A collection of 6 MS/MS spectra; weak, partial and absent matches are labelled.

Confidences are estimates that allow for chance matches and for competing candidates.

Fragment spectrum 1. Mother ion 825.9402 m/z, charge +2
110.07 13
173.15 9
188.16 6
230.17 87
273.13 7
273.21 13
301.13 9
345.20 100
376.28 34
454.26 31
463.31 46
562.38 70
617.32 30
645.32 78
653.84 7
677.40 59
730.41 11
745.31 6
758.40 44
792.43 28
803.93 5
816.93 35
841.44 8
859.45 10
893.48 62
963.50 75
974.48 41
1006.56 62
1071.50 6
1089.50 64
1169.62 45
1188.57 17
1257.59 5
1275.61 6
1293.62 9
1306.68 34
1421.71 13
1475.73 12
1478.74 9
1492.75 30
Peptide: [TMT6plex]-DHYLTDDVSK[TMT6plex] - tentative or [TMT6plex]-DHYITDDVSK[TMT6plex] - tentative
I/L variants: identical fragment masses.
Fragment annotation for the leading candidate: [(110.07, "Imm-H"), (230.17, "intact tag"), (273.13, "internal-HY-CO"), (301.13, "internal-HY"), (345.20, "b1"), (376.28, "y1"), (454.26, "a2"), (463.31, "y2"), (562.38, "y3"), (617.32, "a3"), (645.32, "b3"), (653.84, "y9²⁺"), (677.40, "y4"), (730.41, "a4"), (758.40, "b4"), (792.43, "y5"), (816.93, "parent-H2O²⁺"), (841.44, "b5-H2O"), (859.45, "b5"), (893.48, "y6"), (974.48, "b6"), (1006.56, "y7"), (1071.50, "b7-H2O"), (1089.50, "b7"), (1169.62, "y8"), (1188.57, "b8"), (1257.59, "b9-H2O"), (1275.61, "b9"), (1306.68, "y9")]

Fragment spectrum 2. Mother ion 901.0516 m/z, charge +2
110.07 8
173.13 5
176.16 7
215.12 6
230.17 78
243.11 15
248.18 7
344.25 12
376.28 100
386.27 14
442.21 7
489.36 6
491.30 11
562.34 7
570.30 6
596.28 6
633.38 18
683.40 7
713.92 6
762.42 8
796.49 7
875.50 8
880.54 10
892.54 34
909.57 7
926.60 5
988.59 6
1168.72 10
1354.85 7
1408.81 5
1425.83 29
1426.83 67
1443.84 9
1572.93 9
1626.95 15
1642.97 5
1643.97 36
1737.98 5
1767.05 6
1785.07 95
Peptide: [TMT6plex]-RLNSIIIEAADK[TMT6plex] - confident
Theoretical neutral mass: 1800.0875 Da; Protein's organism: Staphylococcus aureus; Residues the ladder does not order: L2-I5
Fragment annotation: [(230.17, "intact tag"), (376.28, "y1"), (386.27, "b1"), (491.30, "y2"), (562.34, "y3"), (633.38, "y4"), (683.40, "b4-NH3"), (762.42, "y5"), (796.49, "b5-NH3"), (875.50, "y6"), (892.54, "parent-NH3²⁺"), (909.57, "b6-NH3"), (926.60, "b6"), (988.59, "y7"), (1168.72, "b8"), (1408.81, "b11-NH3"), (1425.83, "b11")]

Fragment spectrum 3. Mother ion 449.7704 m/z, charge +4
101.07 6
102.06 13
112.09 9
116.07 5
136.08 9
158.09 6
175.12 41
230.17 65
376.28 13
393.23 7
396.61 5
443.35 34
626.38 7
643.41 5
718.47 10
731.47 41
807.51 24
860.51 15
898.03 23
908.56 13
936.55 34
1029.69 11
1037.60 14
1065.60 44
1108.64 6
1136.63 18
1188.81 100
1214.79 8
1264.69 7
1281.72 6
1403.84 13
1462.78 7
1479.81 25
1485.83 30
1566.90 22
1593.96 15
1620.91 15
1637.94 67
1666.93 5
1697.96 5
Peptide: [TMT6plex]-YGK[TMT6plex]EEAQK[TMT6plex]R - confident
Theoretical neutral mass: 1795.0561 Da; Protein's organism: Staphylococcus aureus; Residues the ladder does not order: G2-K3
Fragment annotation: [(101.07, "Imm-Q"), (102.06, "Imm-E"), (112.09, "Imm-R-NH3"), (136.08, "Imm-Y"), (158.09, "y1-NH3"), (175.12, "y1"), (230.17, "intact tag"), (393.23, "b1"), (643.41, "y3-NH3"), (731.47, "y4"), (807.51, "b3"), (860.51, "y5"), (908.56, "a4"), (936.55, "b4"), (1037.60, "a5"), (1065.60, "b5"), (1108.64, "a6"), (1136.63, "b6"), (1264.69, "b7"), (1403.84, "y8")]

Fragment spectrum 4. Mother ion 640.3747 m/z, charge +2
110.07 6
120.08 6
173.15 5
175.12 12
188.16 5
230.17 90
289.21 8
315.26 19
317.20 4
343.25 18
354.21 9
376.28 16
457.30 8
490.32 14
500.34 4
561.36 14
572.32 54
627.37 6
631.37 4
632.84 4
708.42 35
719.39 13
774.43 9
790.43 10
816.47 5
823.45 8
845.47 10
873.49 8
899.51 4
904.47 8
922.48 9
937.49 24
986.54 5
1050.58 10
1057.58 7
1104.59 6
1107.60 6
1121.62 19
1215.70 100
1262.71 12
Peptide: [TMT6plex]-INDFANK[TMT6plex] - confident
Theoretical neutral mass: 1278.7338 Da; Residues the ladder does not order: none
Fragment annotation: [(120.08, "Imm-F"), (230.17, "intact tag"), (315.26, "a1"), (343.25, "b1"), (376.28, "y1"), (457.30, "b2"), (490.32, "y2"), (561.36, "y3"), (572.32, "b3"), (631.37, "parent-H2O²⁺"), (708.42, "y4"), (719.39, "b4"), (790.43, "b5"), (823.45, "y5"), (904.47, "b6"), (937.49, "y6")]

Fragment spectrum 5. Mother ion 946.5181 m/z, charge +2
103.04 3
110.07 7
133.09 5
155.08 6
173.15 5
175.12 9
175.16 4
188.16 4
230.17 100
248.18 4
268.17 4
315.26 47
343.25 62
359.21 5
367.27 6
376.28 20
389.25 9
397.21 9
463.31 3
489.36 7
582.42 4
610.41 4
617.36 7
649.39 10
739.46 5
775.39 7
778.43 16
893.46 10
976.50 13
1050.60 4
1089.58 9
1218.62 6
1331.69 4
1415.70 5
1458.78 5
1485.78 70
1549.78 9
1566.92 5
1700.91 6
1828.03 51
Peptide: [TMT6plex]-IPGIELM[Oxidation]DEC[Carbamidomethyl]LK[TMT6plex] - confident
Theoretical neutral mass: 1891.0201 Da; Residues the ladder does not order: P2-I4, L6-M7
Fragment annotation: [(230.17, "intact tag"), (268.17, "internal-PGI"), (315.26, "a1"), (343.25, "b1"), (376.28, "y1"), (397.21, "internal-PGIE"), (489.36, "y2"), (582.42, "a4"), (610.41, "b4"), (649.39, "y3"), (739.46, "b5"), (775.39, "y11²⁺"), (778.43, "y4"), (893.46, "y5"), (976.50, "y6-CH4SO"), (1050.60, "b8-CH4SO"), (1089.58, "y7-CH4SO"), (1218.62, "y8-CH4SO"), (1485.78, "y11-CH4SO"), (1549.78, "y11")]

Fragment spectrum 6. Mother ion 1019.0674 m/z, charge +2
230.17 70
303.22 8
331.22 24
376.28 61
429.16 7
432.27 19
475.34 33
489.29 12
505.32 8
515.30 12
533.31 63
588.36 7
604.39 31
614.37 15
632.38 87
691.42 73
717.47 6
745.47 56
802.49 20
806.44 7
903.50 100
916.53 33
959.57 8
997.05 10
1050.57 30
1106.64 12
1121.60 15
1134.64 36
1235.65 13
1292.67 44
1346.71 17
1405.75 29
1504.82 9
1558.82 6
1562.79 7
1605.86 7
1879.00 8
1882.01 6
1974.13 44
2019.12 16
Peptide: [TMT6plex]-TTTVIGNAFPDSEVK[TMT6plex] - confident
Theoretical neutral mass: 2036.1196 Da; Protein's organism: Staphylococcus aureus; Residues the ladder does not order: none
Fragment annotation: [(230.17, "intact tag"), (303.22, "a1"), (331.22, "b1"), (376.28, "y1"), (429.16, "internal-PDSE"), (432.27, "b2"), (475.34, "y2"), (505.32, "a3"), (515.30, "b3-H2O"), (533.31, "b3"), (604.39, "y3"), (614.37, "b4-H2O"), (632.38, "b4"), (691.42, "y4"), (717.47, "a5"), (745.47, "b5"), (802.49, "b6"), (806.44, "y5"), (903.50, "y6"), (916.53, "b7"), (1050.57, "y7"), (1106.64, "a9"), (1121.60, "y8"), (1134.64, "b9"), (1235.65, "y9"), (1292.67, "y10"), (1346.71, "b11"), (1405.75, "y11"), (1504.82, "y12"), (1562.79, "b13"), (1605.86, "y13")]

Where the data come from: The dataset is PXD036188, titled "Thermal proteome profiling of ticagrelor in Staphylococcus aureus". The sample originates from Staphylococcus aureus. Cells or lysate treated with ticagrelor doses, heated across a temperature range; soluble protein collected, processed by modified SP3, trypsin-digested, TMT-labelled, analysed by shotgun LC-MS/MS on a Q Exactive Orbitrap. The enzyme used for digestion was trypsin. Spectrometer: Q Exactive.